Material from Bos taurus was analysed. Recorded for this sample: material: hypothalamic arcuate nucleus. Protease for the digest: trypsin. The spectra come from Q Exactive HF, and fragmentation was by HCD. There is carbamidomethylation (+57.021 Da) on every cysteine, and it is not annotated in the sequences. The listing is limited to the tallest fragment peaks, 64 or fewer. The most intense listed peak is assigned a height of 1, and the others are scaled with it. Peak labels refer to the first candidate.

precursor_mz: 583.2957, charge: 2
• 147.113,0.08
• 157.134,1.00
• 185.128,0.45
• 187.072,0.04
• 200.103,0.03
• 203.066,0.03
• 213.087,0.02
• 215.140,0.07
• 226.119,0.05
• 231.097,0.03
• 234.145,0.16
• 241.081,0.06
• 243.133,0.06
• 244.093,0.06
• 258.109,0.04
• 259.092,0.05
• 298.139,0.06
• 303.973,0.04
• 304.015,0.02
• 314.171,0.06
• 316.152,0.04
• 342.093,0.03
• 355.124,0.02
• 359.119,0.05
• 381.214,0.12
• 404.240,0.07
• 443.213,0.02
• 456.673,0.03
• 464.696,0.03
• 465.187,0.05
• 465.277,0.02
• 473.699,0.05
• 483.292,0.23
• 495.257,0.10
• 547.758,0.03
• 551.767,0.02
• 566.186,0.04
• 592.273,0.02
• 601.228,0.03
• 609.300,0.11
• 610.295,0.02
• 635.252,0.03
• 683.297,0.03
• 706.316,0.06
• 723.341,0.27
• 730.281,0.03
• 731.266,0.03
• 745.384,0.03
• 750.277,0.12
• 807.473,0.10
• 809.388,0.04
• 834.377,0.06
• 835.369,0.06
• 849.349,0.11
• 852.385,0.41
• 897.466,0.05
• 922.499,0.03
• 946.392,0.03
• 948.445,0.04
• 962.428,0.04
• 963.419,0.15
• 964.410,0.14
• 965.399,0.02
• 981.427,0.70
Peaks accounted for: [(147.113, "y1"), (244.093, "b2"), (342.093, "b3-NH3"), (359.119, "b3"), (404.240, "y8(2+)"), (483.292, "y5"), (683.297, "b6"), (807.473, "y8"), (922.499, "y9"), (948.445, "b9")]
Leading candidate: DQDPQVPPAAK 0.90
Mods: none
Calculated mass: 1164.5775 Da
Intensity explained: 12%
Cleavages seen: 5 of 10
From protein: Microtubule associated protein 6 (MAP6, E1B919)
Protein positions: 858-868
Protein's organism: Bos taurus
Measured neutral mass: 1164.577 Da
Order not fixed by the main ion series: D1-Q2, P4-V6, P7-A9